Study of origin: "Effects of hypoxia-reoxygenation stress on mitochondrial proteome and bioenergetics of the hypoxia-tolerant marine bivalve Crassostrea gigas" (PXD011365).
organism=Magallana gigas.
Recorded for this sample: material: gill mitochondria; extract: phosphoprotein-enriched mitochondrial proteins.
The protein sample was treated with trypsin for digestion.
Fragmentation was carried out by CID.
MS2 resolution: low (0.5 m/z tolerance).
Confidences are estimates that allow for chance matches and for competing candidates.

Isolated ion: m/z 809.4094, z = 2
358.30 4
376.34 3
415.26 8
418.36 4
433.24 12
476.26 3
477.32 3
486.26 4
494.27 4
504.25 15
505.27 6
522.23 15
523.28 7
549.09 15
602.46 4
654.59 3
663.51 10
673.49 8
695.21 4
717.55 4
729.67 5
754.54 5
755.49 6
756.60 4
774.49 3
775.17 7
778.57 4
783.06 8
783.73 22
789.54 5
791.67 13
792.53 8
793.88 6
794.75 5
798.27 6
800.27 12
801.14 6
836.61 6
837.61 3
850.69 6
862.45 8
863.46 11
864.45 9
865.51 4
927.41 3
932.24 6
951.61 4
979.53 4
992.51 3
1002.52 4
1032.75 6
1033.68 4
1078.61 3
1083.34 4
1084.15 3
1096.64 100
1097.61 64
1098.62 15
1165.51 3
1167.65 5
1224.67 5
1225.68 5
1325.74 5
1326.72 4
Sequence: EYTGAPYYAAISALK
Confidence: almost certain
Error: -2.7 ppm | Share of listed intensity explained: 57% | Bond coverage: 8 of 14 | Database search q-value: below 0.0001 | Protein: ATP-dependent (S)-NAD(P)H-hydrate dehydratase (A0A8W8LG65) | Residues: 70-84 | Taxon: Magallana gigas | Observed mass: 1616.804 Da
Peak assignments: 376.34 b3-H2O, 418.36 y4, 433.24 b4-H2O, 494.27 a5, 504.25 b5-H2O, 505.27 b5-H2O 13C, 522.23 b5, 523.28 b5 13C, 549.09 y10++, 602.46 y6, 663.51 y13++, 673.49 y7, 800.27 p-H2O++, 836.61 y8, 837.61 y8 13C, 927.41 b8-H2O, 1078.61 y10-H2O, 1096.64 y10, 1097.61 y10 13C, 1167.65 y11, 1224.67 y12, 1225.68 y12 13C, 1325.74 y13, 1326.72 y13 13C